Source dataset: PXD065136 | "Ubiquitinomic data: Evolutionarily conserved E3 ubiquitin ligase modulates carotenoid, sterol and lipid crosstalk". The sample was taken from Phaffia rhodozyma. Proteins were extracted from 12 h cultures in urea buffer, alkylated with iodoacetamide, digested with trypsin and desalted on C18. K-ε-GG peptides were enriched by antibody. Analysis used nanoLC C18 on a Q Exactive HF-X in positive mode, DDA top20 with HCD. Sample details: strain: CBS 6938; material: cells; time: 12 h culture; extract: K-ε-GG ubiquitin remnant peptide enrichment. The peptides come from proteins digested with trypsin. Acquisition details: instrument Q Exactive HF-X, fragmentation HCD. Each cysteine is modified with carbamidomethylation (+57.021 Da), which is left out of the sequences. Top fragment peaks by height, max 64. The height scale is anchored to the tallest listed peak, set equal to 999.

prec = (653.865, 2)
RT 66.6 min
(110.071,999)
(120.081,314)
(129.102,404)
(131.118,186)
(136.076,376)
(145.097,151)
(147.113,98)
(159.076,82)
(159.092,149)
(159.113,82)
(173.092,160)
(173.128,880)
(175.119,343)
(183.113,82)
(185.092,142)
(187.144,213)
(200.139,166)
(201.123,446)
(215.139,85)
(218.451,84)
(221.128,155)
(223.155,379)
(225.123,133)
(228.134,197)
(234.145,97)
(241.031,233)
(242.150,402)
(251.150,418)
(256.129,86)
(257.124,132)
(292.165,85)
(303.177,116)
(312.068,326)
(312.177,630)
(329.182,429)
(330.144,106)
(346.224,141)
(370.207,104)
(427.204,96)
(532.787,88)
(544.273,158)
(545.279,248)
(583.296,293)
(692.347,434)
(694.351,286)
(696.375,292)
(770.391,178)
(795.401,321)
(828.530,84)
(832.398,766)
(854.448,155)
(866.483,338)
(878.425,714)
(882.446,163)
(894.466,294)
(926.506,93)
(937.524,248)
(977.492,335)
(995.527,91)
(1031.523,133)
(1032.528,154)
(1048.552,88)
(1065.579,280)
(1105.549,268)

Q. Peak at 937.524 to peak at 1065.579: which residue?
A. The gap comes to 128.055. The residue that fits is glutamine (Q), residue mass 128.059.

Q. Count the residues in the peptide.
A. 12 residues long.

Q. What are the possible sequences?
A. LQQAGLLGVDHR (prob. 0.99)

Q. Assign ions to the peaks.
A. imm H (110.071) | y1 (175.119) | b2-NH3 (225.123) | b2 (242.150) | internal QAG (257.124) | y2 (312.177) | b3 (370.207) | y3 (427.204) | y5 (583.296) | y6 (696.375) | y8 (866.483) | y9 (937.524) | y10-NH3 (1048.552) | y10 (1065.579)